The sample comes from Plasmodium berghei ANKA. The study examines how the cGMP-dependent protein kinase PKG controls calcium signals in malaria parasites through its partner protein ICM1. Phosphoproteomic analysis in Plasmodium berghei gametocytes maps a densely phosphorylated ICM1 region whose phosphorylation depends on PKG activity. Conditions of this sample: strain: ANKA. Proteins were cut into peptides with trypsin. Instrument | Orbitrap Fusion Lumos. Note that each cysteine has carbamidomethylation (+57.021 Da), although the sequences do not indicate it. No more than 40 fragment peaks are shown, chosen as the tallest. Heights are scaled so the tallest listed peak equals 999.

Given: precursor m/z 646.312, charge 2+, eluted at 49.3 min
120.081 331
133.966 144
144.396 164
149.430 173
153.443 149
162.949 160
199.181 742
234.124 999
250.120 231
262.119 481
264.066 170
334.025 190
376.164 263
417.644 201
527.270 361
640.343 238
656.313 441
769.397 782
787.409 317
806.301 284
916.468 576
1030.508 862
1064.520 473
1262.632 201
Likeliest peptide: NFNFLEQSHR (prob. 0.99)
Modified residues: none | Elemental formula: C57H82N18O17 | Monoisotopic mass: 1290.6105 Da | Share of listed intensity explained: 57% | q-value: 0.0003 | Organism: Plasmodium berghei
Peak assignments:
120.081  F immonium
234.124  a2
262.119  b2
376.164  b3
527.270  y4
656.313  y5
769.397  y6
916.468  y7
1030.508  y8